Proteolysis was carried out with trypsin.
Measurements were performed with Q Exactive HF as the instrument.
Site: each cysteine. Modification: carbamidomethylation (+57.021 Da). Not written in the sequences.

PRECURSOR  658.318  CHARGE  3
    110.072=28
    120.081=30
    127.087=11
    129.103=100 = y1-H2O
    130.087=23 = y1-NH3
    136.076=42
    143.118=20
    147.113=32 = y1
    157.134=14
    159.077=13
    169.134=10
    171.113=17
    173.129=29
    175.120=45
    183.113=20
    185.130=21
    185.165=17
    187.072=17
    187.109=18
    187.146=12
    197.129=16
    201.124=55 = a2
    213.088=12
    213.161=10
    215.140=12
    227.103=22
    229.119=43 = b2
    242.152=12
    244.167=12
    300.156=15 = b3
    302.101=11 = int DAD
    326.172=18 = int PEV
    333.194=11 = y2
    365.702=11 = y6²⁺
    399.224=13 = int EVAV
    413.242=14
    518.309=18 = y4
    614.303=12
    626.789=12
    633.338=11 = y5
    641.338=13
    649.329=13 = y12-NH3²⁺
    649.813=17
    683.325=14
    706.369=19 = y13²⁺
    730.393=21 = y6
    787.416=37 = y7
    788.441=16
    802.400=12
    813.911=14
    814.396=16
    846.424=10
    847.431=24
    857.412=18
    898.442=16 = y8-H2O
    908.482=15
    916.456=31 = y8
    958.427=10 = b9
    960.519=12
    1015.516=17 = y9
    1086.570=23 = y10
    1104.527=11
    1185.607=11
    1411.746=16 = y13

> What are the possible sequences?
LDADM[Oxidation]PEVAVEGPN[Deamidated]GKWK
Estimated probability: 99%

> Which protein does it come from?
Neuroblast differentiation-associated protein AHNAK (AHNAK, Q09666), residues 2353 to 2370.

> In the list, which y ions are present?
y1, y2, y4, y5, y6, y7, y8, y9, y10 and y13.

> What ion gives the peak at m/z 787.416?
The peak at m/z 787.416 is assigned to y7, which represents the last 7 residues (GPNGKWK), charge 1+.